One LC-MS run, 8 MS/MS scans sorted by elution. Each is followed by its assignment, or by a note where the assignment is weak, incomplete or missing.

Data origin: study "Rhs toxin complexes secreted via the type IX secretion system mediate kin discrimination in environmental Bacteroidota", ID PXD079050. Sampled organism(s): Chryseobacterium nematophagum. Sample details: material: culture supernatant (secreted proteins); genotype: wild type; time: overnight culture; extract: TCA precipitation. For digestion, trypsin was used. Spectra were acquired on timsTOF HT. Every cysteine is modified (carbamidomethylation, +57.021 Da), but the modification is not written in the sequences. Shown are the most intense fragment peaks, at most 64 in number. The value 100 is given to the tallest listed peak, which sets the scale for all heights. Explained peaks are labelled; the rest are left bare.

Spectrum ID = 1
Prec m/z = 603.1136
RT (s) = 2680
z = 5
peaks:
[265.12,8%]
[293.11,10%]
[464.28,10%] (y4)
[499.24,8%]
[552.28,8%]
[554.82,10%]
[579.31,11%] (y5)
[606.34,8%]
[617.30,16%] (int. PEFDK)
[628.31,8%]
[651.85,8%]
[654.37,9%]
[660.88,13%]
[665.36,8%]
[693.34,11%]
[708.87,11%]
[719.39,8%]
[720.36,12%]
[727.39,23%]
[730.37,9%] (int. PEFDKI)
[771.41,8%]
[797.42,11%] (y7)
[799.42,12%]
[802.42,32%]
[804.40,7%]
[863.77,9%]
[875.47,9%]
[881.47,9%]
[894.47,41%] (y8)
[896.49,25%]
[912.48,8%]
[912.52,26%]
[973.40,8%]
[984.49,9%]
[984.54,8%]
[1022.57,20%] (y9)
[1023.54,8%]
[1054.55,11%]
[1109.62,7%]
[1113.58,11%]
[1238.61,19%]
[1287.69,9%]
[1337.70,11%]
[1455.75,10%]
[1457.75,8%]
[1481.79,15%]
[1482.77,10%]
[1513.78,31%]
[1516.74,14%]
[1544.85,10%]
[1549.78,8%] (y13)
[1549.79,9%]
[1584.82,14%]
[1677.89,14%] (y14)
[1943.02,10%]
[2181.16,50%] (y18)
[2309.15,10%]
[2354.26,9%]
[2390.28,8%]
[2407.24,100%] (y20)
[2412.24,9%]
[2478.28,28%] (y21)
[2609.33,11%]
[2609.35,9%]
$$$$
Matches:
1) LQYEAPEFDKIKNEHFKPAFDFGLK (highly likely)
Modified residues: none | Cleavages seen: 10 of 24 | Observed mass: 3010.532 Da

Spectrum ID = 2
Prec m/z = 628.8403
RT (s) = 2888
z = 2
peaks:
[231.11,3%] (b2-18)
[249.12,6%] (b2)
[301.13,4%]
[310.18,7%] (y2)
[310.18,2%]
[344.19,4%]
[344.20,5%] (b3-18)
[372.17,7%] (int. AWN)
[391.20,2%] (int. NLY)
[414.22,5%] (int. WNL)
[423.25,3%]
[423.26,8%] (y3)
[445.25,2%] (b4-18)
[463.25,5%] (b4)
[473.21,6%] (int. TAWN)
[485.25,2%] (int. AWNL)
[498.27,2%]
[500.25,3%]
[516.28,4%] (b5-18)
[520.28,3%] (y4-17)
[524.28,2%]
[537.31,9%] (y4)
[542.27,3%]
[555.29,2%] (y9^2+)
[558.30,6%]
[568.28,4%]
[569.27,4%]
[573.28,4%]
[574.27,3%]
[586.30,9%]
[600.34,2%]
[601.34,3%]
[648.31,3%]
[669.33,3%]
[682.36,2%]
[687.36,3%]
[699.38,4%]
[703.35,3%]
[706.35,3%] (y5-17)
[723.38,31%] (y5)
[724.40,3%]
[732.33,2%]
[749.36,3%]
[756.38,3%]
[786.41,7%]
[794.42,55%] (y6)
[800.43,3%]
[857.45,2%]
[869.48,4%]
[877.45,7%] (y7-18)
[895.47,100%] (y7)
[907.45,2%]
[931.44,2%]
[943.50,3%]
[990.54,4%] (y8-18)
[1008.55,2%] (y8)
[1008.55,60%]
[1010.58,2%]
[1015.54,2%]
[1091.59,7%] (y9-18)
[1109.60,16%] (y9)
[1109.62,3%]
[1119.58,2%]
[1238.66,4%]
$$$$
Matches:
1) FTITAWNLYK (almost certain)
Modified residues: none | Cleavages seen: 8 of 9 | Observed mass: 1255.666 Da

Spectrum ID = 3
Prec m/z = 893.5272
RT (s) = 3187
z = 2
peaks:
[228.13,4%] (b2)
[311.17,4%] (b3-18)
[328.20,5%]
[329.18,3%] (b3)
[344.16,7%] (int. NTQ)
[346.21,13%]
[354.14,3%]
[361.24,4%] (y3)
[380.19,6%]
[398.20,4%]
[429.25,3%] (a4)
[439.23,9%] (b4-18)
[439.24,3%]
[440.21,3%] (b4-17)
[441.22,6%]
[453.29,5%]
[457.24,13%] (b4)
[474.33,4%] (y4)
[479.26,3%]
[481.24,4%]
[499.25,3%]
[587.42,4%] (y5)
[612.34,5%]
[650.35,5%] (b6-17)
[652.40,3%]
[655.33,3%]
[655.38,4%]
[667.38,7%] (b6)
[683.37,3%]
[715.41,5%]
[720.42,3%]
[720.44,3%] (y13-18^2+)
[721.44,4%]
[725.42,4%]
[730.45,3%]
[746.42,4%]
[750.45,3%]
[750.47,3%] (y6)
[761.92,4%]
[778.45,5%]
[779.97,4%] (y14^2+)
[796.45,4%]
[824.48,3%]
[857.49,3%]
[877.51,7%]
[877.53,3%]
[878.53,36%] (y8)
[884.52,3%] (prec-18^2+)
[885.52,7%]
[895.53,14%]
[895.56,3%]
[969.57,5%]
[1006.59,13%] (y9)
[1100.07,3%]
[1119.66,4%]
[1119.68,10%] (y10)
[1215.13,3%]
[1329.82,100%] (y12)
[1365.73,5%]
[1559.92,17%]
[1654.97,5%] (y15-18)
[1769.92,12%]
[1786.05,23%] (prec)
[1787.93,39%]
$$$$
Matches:
1) INTQPLIQGAYLITIK (almost certain)
Modified residues: none | Cleavages seen: 10 of 15 | Observed mass: 1785.040 Da

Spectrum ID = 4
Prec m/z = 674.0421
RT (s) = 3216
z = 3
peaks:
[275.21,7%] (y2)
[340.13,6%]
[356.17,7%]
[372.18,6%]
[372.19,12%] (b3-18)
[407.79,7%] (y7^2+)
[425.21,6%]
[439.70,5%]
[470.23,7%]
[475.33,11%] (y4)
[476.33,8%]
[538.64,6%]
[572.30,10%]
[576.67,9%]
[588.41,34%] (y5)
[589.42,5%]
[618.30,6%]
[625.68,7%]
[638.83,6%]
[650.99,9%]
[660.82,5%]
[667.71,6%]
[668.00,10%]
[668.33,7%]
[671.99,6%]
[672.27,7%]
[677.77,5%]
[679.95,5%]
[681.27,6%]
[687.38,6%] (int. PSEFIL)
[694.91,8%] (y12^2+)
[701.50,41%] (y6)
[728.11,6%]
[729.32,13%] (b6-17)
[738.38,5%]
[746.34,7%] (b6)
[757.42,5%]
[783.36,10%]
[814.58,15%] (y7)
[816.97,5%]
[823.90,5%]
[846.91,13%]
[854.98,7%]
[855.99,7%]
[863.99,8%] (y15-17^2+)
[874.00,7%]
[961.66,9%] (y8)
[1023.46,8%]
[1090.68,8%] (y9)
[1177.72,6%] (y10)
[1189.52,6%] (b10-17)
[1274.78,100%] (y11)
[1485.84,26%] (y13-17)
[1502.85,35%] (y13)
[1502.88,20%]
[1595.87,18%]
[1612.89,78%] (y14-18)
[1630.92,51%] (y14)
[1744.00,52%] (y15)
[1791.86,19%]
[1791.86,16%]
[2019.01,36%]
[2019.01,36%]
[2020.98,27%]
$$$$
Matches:
1) EFLQNNPSEFILLSIKK (almost certain)
Modified residues: none | Cleavages seen: 13 of 16 | Observed mass: 2019.104 Da

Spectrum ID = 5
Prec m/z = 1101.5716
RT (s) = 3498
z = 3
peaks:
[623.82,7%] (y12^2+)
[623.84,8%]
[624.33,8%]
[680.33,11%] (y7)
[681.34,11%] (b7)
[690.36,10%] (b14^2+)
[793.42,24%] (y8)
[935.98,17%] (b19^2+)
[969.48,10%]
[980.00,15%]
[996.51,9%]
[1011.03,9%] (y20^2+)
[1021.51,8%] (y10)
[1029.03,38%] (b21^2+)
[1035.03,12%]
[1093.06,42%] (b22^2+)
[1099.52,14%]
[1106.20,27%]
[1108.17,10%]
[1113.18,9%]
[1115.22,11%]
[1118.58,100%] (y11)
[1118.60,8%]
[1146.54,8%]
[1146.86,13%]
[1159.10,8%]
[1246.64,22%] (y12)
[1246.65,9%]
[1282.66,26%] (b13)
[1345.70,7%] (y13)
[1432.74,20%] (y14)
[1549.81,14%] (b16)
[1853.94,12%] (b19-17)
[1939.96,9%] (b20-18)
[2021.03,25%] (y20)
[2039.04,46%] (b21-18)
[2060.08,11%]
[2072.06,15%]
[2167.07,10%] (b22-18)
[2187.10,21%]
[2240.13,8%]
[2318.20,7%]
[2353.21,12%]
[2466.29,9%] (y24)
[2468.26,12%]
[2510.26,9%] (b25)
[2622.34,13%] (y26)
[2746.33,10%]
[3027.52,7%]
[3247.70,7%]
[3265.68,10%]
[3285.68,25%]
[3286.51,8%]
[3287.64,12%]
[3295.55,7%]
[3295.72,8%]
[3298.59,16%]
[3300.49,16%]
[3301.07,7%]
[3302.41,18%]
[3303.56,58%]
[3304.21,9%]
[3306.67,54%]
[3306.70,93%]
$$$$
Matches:
1) GKAGFYGGVFANIPVASSFSVQPEVLYNGAGAK (highly likely)
Modified residues: none | Cleavages seen: 12 of 32 | Observed mass: 3301.693 Da

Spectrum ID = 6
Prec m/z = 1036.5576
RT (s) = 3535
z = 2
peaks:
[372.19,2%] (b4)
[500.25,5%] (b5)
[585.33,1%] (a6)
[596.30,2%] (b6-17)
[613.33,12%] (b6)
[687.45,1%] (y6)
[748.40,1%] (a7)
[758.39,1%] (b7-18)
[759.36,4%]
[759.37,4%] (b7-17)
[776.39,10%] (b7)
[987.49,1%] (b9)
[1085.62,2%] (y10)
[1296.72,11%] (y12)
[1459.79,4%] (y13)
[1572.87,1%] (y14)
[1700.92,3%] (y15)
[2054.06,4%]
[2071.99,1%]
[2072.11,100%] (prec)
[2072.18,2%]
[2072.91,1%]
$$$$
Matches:
1) NSGIQIYPNPVSDILNVTK (highly likely)
Modified residues: none | Cleavages seen: 6 of 18 | Observed mass: 2071.101 Da

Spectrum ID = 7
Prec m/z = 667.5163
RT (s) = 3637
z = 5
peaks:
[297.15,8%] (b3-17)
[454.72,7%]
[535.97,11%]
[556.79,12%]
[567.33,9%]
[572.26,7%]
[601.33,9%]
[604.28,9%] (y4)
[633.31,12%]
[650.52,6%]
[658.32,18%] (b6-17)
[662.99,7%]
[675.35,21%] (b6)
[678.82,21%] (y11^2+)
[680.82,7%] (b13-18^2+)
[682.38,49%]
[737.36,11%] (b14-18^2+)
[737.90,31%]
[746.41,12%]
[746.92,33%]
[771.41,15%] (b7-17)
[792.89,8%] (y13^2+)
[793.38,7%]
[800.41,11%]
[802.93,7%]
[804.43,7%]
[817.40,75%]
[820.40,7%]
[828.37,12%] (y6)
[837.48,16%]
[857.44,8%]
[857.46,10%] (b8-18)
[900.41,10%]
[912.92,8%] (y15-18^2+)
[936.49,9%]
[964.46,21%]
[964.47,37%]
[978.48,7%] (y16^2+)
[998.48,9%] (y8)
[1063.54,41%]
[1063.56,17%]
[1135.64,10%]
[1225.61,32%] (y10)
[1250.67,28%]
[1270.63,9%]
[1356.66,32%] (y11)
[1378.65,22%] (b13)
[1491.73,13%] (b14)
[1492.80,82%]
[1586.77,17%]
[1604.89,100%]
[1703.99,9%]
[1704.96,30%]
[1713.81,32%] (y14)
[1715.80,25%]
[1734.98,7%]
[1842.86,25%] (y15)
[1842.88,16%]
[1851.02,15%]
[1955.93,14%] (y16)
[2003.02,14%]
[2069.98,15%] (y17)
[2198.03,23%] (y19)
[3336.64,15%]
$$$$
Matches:
1) QGKVDFISCTGANLEEDLMNLVAHSHYER (highly likely)
Modified residues: only the fixed ones | Cleavages seen: 12 of 28 | Observed mass: 3332.545 Da
Looks chimeric with: KAVNTSTDFVIQLDNAIKNSYVVK, 4+, precursor 667.61. Ions: b8 817.40, y7 837.48, b9 964.47, b10 1063.54

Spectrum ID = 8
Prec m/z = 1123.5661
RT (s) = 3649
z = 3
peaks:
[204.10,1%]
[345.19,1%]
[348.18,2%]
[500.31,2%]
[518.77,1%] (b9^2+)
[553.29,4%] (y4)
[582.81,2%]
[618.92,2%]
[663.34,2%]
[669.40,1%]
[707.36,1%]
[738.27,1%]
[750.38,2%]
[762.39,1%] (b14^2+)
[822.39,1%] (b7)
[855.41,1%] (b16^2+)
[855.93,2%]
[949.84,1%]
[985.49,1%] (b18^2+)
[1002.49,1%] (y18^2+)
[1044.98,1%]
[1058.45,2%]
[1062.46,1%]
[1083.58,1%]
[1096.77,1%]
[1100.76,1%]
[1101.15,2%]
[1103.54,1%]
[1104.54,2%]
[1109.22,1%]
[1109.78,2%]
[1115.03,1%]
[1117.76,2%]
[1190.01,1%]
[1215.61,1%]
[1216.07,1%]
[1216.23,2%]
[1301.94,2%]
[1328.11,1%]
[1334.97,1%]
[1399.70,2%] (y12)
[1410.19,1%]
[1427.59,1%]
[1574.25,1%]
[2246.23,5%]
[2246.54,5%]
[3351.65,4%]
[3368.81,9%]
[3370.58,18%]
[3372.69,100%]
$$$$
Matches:
1) FREAGNFTISLEGTEGLFSNGQAIYLYDKK (about even)
Observed mass: 3367.676 Da